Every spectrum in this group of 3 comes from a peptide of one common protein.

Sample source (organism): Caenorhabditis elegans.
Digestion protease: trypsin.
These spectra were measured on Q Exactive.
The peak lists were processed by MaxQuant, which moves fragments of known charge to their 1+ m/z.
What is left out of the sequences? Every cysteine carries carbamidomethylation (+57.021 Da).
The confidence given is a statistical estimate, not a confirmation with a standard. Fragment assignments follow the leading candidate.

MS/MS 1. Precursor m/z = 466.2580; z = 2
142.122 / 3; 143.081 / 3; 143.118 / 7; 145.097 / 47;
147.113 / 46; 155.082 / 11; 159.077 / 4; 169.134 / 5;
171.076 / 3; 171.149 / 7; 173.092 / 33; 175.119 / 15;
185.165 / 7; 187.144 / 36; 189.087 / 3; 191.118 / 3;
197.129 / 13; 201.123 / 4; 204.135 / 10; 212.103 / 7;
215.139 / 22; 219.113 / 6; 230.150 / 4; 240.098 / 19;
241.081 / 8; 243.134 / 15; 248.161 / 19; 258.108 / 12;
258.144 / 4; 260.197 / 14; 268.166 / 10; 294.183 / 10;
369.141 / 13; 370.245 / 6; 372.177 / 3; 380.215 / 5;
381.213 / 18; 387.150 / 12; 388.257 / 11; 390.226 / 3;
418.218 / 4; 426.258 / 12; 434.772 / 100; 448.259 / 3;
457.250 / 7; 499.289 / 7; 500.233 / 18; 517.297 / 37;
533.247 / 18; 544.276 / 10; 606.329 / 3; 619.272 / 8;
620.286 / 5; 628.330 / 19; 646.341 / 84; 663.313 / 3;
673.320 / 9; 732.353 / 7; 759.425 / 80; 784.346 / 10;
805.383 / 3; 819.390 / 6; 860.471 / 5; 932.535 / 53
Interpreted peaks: 147.113 -> y1 +K, 260.197 -> y2 +I, 388.257 -> y3 +Q, 517.297 -> y4 +E, 646.341 -> y5 +E, 759.425 -> y6 +L, 380.215 -> y6^2, 860.471 -> y7 +T, 173.092 -> b2 +AT, 370.245 -> y3-18, 499.289 -> y4-18, 628.330 -> y5-18, 155.082 -> b2-18, 268.166 -> b3-18, 145.097 -> a2, 457.250 -> p-18^2, 187.144 -> int(TL-28), 197.129 -> int(TL-18), 215.139 -> int(TL), 240.098 -> int(EQ-18), 243.134 -> int(LE), 258.108 -> int(EQ), 369.141 -> int(EEQ-18), 372.177 -> int(LEE), 387.150 -> int(EEQ), 500.233 -> int(LEEQ)
Proposed sequence: ATLEEQIK (near certain)

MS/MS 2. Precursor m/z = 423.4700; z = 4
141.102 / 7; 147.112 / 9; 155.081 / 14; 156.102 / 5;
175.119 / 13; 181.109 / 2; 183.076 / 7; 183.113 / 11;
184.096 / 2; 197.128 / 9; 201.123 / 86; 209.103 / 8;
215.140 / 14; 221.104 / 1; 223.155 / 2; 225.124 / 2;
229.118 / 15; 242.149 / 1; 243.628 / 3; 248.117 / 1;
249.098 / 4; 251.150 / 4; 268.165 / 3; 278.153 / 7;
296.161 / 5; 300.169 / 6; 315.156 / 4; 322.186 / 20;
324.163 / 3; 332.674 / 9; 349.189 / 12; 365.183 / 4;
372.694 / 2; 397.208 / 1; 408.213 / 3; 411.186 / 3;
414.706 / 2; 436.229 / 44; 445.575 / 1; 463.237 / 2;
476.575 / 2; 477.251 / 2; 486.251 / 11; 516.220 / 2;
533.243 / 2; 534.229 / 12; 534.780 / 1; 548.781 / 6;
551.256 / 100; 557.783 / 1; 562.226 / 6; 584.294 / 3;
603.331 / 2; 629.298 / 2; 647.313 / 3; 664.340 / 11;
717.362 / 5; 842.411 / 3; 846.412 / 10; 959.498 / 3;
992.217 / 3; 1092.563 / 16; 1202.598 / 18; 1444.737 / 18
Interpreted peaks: 147.112 -> y1 +K, 278.153 -> y2 +M, 349.189 -> y3 +A, 486.251 -> y4 +H, 243.628 -> y4^2, 300.169 -> y5^2 +L, 842.411 -> y7 +NE, 1092.563 -> y9 +HL, 229.118 -> b2 +DL, 1202.598 -> y10-18, 1444.737 -> y12-18, 201.123 -> a2, 322.186 -> int(LHA)
Proposed sequence: DLEIQHLNELHAMK (near certain)

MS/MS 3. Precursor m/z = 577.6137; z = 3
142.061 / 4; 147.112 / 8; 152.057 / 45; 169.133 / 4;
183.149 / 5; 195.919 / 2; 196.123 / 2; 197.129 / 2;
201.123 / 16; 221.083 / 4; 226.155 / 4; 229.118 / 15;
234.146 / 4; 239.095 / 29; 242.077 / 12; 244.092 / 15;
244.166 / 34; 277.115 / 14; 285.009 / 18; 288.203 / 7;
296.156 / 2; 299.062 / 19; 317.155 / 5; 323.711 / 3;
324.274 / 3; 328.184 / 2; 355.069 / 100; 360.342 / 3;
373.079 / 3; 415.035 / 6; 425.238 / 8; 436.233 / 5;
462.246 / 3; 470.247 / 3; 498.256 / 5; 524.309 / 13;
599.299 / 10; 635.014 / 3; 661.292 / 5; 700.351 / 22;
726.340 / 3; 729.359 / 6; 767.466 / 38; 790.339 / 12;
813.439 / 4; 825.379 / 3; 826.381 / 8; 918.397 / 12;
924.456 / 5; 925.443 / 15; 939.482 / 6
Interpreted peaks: 147.112 -> y1 +K, 234.146 -> y2 +S, 498.256 -> y4 +TY, 599.299 -> y5 +T, 700.351 -> y6 +T, 813.439 -> y7 +L, 661.292 -> b5, 790.339 -> b6 +E, 918.397 -> b7 +Q, 924.456 -> y8-17, 462.246 -> y8-18^2, 726.340 -> b6-64
Proposed sequence: M[Oxidation]DRELEQLTTTYSK (near certain)

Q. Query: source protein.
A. Serine/threonine-protein kinase SULU (kin-18, P46549).

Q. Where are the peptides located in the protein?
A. MDRELEQLTTTYSK (570-583), DLEIQHLNELHAMK (734-747), ATLEEQIK (894-901).

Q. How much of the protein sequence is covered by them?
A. 36 of 982 residues covered (4%).